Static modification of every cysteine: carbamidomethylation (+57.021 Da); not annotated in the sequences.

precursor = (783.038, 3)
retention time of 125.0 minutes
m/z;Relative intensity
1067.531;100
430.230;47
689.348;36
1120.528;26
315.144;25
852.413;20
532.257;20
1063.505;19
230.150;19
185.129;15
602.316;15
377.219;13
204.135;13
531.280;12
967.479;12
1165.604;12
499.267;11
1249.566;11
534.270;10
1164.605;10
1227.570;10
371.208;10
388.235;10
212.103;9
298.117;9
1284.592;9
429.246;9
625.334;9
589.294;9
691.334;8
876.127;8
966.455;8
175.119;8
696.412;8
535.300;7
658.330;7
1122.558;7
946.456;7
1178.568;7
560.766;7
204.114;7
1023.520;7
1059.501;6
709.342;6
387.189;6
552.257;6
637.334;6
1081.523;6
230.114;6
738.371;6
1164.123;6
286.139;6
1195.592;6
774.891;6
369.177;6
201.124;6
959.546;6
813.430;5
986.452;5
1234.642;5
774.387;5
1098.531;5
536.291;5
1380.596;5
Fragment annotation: 204.135 y2 | 430.230 y4 | 531.280 y5 | 602.316 y6 | 689.348 y7 | 852.413 y8 | 966.455 y9 | 1063.505 y10 | 532.257 y10(2+) | 1120.528 y11 | 560.766 y11(2+) | 1249.566 y12 | 1380.596 y13 | 230.150 b2 | 377.219 b3 | 637.334 b5 | 967.479 b8 | 1098.531 b9 | 1227.570 b10 | 1284.592 b11 | 691.334 b12(2+) | 552.257 y11-NH3(2+) | 212.103 PN internal | 230.114 TQ internal | 536.291 KFPY internal
Match: TKFPYTTQMEGPNYSATPEGK - secure
PTMs: none | Formula: C104H155N25O35S | Theoretical neutral mass: 2346.0838 Da | Matched intensity: 46% | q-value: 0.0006 | Specificity: one end was not made by the enzyme

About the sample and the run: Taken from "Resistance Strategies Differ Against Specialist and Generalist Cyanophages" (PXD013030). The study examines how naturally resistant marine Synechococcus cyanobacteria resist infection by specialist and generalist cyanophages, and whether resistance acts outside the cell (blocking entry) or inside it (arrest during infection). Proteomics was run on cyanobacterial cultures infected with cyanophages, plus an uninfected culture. The sample: organism: Synechococcus; treatment: cyanophage infection. The proteins were cleaved with trypsin. Precursors were fragmented using HCD; instrument: Q Exactive.